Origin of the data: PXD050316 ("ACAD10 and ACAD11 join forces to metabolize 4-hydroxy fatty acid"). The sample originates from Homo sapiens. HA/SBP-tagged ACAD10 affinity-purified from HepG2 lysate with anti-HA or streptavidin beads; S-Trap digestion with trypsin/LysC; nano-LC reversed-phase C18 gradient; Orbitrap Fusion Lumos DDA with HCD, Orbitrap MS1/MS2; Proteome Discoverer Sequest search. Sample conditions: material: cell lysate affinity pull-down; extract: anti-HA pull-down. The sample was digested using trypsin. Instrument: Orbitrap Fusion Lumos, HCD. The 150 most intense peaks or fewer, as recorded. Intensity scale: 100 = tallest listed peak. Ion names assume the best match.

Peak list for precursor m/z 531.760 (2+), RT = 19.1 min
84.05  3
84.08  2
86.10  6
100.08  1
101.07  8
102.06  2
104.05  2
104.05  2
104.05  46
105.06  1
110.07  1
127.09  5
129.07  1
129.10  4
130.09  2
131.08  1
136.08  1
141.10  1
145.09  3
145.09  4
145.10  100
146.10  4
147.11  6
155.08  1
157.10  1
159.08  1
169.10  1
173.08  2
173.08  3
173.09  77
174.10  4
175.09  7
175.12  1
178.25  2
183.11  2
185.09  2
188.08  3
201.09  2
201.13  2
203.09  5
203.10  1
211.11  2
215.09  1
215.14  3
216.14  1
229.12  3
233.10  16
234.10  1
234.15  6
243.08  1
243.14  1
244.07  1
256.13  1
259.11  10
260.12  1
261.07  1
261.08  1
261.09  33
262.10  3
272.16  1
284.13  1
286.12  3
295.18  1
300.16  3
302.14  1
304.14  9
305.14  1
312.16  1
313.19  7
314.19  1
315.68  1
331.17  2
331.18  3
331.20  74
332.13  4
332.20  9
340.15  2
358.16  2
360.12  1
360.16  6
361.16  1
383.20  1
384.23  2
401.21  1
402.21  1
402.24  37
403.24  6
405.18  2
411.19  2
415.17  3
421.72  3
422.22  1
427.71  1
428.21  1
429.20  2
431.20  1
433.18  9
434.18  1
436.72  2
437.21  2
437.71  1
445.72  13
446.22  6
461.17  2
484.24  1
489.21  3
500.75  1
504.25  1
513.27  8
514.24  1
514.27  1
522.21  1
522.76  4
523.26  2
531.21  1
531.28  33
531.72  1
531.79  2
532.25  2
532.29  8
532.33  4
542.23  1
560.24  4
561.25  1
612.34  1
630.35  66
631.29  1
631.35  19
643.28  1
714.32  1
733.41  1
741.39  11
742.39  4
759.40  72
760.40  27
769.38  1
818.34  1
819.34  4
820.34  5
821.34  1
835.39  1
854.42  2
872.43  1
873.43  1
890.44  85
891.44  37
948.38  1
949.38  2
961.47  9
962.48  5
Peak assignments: 147.11 is y1, 234.15 is y2, 331.20 is y3, 402.24 is y4, 630.35 is y6, 315.68 is y6 2+, 759.40 is y7, 890.44 is y8, 445.72 is y8 2+, 961.47 is y9, 173.09 is b2, 304.14 is b3, 433.18 is b4, 129.10 is y1-H2O, 130.09 is y1-NH3, 216.14 is y2-H2O, 313.19 is y3-H2O, 384.23 is y4-H2O, 513.27 is y5-H2O, 612.34 is y6-H2O, 741.39 is y7-H2O, 872.43 is y8-H2O, 436.72 is y8-H2O 2+, 437.21 is y8-NH3 2+, 155.08 is b2-H2O, 286.12 is b3-H2O, 415.17 is b4-H2O, 514.24 is b5-H2O, 643.28 is b6-H2O, 714.32 is b7-H2O, 145.10 is a2, 405.18 is a4, 522.76 is precursor-H2O 2+, 141.10 is int AP-CO, 157.10 is int PS-CO, 169.10 is int AP, 175.09 is int AM-CO, 185.09 is int PS, 201.09 is int EA, 201.13 is int EV-CO, 203.09 is int AM, 211.11 is int EV-H2O, 229.12 is int EV, 233.10 is int ME-CO, 243.08 is int ME-H2O, 256.13 is int APS, 261.09 is int ME, 300.16 is int VEA, 332.13 is int AME, 340.15 is int EVE-H2O, 358.16 is int EVE, 360.16 is int MEV, 429.20 is int EVEA, 431.20 is int AMEV, 489.21 is int MEVE, 84.05 is immonium E-H2O, 84.08 is immonium K-NH3, 102.06 is immonium E, 104.05 is immonium M, 105.06 is immonium M isotope, 146.10 is a2 isotope, 174.10 is b2 isotope, 234.10 is int ME-CO isotope, 262.10 is int ME isotope, 305.14 is b3 isotope, 314.19 is y3-H2O isotope, 332.20 is y3 isotope, 361.16 is int MEV isotope, 403.24 is y4 isotope, 434.18 is b4 isotope, 437.71 is y8-NH3 2+ isotope, 446.22 is y8 2+ isotope, 514.27 is y5-H2O isotope, 523.26 is precursor-H2O 2+ isotope, 631.35 is y6 isotope, 742.39 is y7-H2O isotope, 760.40 is y7 isotope, 873.43 is y8-H2O isotope, 891.44 is y8 isotope, 962.48 is y9 isotope
Best match: TAMEVEAPSK
Confidence: high
Molecular formula: C44H75N11O17S; Monoisotopic mass: 1061.5063 Da; Cleavages seen: 8 of 9; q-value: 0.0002; Source protein: Uncharacterized protein C11orf98 (C11orf98, E9PRG8); Residues: 84-93; Species: Homo sapiens; Precursor neutral mass: 1061.505 Da; Order taken from the database: V5-E6